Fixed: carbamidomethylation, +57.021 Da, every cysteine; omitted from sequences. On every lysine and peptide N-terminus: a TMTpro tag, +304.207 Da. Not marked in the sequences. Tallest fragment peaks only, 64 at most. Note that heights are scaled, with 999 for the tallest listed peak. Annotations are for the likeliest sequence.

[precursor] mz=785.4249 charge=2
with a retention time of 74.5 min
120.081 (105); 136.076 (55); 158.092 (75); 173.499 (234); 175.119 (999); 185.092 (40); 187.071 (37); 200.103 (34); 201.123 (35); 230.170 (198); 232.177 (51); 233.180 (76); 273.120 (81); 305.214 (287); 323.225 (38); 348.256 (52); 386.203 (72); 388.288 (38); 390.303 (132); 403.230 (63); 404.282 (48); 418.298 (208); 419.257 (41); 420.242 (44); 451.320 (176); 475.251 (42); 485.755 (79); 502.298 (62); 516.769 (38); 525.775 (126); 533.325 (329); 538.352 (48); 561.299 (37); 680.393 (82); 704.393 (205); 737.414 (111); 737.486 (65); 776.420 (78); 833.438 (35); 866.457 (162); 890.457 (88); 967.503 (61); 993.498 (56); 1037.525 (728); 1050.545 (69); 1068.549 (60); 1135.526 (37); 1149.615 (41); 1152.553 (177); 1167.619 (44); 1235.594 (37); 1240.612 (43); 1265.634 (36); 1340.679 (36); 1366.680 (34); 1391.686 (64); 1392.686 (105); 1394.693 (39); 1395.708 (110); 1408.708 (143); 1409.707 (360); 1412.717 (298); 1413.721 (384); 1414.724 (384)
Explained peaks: 175.119 y1; 403.230 y3; 502.298 y4; 704.393 y6; 833.438 y7; 890.457 y8; 1037.525 y9; 1152.553 y10; 418.298 b1; 533.325 b2; 680.393 b3; 737.414 b4; 866.457 b5; 967.503 b6; 1068.549 b7; 1167.619 b8; 158.092 y1-NH3; 273.120 y2-NH3; 386.203 y3-NH3; 1135.526 y10-NH3; 1050.545 b7-H2O; 1149.615 b8-H2O; 390.303 a1; 776.420 parent-H2O++; 187.071 int GE; 201.123 int TV; 120.081 F immonium; 305.214 cleaved tag
Best candidate: LDFGETTVLDR
Estimated probability: 99%
Also possible: nothing close
Calculated mass: 1568.8371 Da
Intensity explained: 55%
Residues whose order the peaks leave open: L9-D10

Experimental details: Origin (species): Rattus norvegicus. Conditions of this sample: material: whole brain. The digestion used trypsin. Spectra were acquired by HCD fragmentation; the instrument was Orbitrap Fusion.